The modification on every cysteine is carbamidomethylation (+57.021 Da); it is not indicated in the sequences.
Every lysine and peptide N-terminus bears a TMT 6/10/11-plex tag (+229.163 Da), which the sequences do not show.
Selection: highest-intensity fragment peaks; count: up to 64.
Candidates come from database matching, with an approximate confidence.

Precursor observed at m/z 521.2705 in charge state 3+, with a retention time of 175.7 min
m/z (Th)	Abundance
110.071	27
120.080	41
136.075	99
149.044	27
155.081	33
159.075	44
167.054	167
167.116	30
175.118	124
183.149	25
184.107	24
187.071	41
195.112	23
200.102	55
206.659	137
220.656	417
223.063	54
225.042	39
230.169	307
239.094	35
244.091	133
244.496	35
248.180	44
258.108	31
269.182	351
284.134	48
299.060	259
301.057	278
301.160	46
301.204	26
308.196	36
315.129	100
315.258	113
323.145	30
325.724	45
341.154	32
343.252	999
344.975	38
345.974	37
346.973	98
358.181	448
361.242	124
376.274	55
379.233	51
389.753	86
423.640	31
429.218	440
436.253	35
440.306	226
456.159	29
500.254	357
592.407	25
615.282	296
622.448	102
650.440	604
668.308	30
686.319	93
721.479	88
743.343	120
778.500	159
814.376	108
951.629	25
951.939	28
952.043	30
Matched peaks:
y1	175.118
y4	456.159
b1	343.252
b2	440.306
b4	650.440
b5	721.479
b6	778.500
y3-H3PO4	301.160
y4-H3PO4	358.181
y5-H3PO4	429.218
y6-H3PO4	500.254
y7-H3PO4	615.282
y8-H3PO4	686.319
y9-H3PO4	743.343
y10-H3PO4	814.376
a1	315.258
a4	622.448
int(AD-CO)	159.075
int(PP-CO)	167.116
int(AD)	187.071
int(PP)	195.112
int(AGA)	200.102
int(GAD)	244.091
int(ADA)	258.108
int(PPL)	308.196
int(AGAD)	315.129
int(PPLA)	379.233
int(PPLAG)	436.253
tag ion	230.169
Peptide: LPPLAGADAAGGS[Phospho]R, 0.99
Formula: C61[13C]4H110N18[15N]O23P | Calculated monoisotopic mass: 1560.7864 Da | Intensity explained: 65% | Backbone bonds with an ion: 7 of 13 | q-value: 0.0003 | Measured neutral mass: 1560.790 Da | Order not fixed by the main ion series: P3-L4, A7-A10, G11-S13

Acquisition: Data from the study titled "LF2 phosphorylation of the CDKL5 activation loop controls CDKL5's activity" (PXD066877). The sample was taken from Chlamydomonas reinhardtii. Experimental condition: method: TMT 6-plex, Q Exactive Plus. Protease: trypsin. The experiment used HCD for fragmentation.